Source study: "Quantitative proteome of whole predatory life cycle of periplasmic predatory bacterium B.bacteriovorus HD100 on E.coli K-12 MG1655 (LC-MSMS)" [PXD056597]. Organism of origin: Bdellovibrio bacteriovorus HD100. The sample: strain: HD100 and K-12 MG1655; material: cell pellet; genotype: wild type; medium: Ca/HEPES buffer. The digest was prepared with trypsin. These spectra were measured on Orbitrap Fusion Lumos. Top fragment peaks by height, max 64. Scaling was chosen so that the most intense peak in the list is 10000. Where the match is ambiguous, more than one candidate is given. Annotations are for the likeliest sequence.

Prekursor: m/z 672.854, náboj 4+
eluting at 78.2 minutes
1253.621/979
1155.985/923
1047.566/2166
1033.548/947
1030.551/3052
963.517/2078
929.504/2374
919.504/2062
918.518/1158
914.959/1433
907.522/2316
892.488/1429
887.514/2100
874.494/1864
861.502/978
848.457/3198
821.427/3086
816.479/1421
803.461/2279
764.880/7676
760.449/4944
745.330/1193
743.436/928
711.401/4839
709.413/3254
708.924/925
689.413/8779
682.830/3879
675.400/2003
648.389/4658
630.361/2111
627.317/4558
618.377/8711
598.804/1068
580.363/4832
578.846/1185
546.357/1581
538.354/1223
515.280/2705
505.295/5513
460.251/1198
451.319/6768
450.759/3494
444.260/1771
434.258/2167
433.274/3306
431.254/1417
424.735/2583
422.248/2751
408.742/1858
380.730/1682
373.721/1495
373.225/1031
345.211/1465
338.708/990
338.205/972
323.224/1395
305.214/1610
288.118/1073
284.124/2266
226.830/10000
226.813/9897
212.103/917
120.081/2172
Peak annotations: 451.319 = y1 +K(tmtpro); 580.363 = y2 +E; 711.401 = y3 +M; 848.457 = y4 +H; 424.735 = y4++; 919.504 = y5 +A; 460.251 = y5++; 1033.548 = y6 +N; 598.804 = y7++ +Y; 1253.621 = y8 +G; 627.317 = y8++; 764.880 = y10++ +FQ; 821.427 = y11++ +L; 434.258 = b1 +(tmtpro)-E; 505.295 = b2 +A; 618.377 = b3 +L; 689.413 = b4 +A; 760.449 = b5 +A; 861.502 = b6 +T; 918.518 = b7 +G; 1047.566 = b8 +E; 682.830 = y9-NH3++; 288.118 = int(TGE); 120.081 = F immonium; 305.214 = tag ion
Proposed sequence: (tmtpro)-EALAATGELFQGYNAHMEK(tmtpro)
Match confidence: secure, 99%
Lower-ranked matches: none close
Elemental formula: C107[13C]14H188N26[15N]4O36S; Backbone bonds with an ion: 17 of 18; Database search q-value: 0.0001; Taxon: Bdellovibrio bacteriovorus; Observed mass: 2687.387 Da; Order not fixed by the main ion series: F10-Q11